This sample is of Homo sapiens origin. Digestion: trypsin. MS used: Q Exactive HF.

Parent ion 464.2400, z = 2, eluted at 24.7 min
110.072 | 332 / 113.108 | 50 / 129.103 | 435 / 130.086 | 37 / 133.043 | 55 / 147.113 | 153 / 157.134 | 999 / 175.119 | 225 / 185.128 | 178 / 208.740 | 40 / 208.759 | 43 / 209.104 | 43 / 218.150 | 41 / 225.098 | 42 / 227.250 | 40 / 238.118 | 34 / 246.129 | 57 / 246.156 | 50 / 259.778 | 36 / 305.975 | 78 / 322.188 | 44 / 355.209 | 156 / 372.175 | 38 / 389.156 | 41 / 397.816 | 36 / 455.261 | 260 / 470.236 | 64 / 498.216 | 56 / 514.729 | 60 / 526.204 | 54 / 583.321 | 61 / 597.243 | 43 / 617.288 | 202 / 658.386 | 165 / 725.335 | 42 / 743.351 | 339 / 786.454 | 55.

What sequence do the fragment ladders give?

The precursor ion at m/z 464.2400 carries charge 2+, so its neutral mass is 926.465 Da.

The y-ion series, read from the C-terminus, with a start of 19.018 (water plus a proton):
y1 147.113: +128.095 = K
y2 218.150: +71.037 = A
y3 355.209: +137.059 = H
y4 470.236: +115.027 = D
y5 583.321: +113.085 = L/I
y6 743.351: +160.030 = C(+57.02)
From the last y ion to the intact peptide (MH+): 184.12 = a mass that would fit A + L/I

The steps fix (184.12 Da)C[+57.0215]LDHAK, where a mass stands for residues that they leave open. L is written for L/I.

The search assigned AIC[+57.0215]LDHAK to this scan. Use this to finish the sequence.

184.12 Da is AI, whose residues add up to 184.121.
The peptide's calculated mass is 926.464 Da.

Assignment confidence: almost certain, 99%
Ion assignments: Imm-H (110.07) | y1-H2O (129.10) | y1-NH3 (130.09) | Imm-C(cam) (133.04) | y1 (147.11) | a2 (157.13) | b2 (185.13) | internal HA (209.10) | y2 (218.15) | y3 (355.21) | y6²⁺ (372.18) | y4 (470.24) | internal C[+57.0215]LDH (526.20) | y5 (583.32) | y6-H2O (725.34) | y6 (743.35)